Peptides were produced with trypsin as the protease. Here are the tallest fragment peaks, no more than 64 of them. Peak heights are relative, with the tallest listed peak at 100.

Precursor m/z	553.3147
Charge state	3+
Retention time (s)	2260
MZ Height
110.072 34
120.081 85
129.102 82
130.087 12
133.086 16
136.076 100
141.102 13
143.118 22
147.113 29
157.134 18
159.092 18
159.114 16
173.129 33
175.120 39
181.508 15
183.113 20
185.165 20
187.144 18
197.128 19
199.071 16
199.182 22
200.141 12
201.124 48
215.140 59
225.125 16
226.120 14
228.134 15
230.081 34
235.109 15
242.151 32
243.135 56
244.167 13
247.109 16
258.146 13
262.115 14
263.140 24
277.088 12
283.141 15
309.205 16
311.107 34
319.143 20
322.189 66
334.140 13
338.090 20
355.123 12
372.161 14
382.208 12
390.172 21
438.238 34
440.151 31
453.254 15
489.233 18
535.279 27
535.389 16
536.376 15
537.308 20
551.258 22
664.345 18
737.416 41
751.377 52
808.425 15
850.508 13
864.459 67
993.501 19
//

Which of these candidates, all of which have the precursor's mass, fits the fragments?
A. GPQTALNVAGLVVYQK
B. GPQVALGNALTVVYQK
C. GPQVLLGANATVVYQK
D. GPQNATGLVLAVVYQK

B; GPQVALGNALTVVYQK.

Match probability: 0.99
Peak assignments:
ion	m/z
y1 +K	147.11
y3 +YQ	438.24
y4 +V	537.31
y6 +TV	737.42
y7 +L	850.51
b3 +GPQ	283.14
b4 +V	382.21
b5 +A	453.25
b9	808.43
y1-H2O	129.10
y1-NH3	130.09
y2-NH3	258.15
imm Y	136.08